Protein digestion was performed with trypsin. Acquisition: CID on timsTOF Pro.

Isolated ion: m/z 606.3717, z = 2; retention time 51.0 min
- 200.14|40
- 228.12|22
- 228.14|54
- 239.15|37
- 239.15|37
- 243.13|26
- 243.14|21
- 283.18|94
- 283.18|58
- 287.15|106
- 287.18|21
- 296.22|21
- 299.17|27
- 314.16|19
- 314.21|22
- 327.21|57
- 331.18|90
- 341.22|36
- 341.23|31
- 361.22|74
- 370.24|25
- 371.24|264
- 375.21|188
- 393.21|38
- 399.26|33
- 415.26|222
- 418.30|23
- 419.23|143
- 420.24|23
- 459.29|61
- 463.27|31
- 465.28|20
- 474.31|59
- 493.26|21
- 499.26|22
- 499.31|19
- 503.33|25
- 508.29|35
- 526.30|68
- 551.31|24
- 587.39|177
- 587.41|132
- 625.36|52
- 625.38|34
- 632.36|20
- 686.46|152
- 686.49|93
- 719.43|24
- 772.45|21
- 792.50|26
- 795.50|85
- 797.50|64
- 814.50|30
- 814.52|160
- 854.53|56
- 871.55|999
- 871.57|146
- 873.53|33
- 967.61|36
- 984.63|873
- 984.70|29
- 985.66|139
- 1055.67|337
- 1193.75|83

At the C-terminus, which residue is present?
It is arginine (R).

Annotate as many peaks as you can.
361.22 y3 +SVR | 474.31 y4 +L | 587.39 y5 +L | 686.46 y6 +V | 814.52 y7 +Q | 871.55 y8 +G | 984.63 y9 +I | 1055.67 y10 +A | 228.14 b2 +[Carbamidomethyl]-VA | 341.22 b3 +I | 526.30 b5 +GQ | 625.36 b6 +V | 797.50 y7-NH3 | 854.53 y8-NH3 | 967.61 y9-NH3 | 508.29 b5-H2O | 200.14 a2 | 314.21 int. LLS

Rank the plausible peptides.
1) [Carbamidomethyl]-VAIGQVLLSVR, highly likely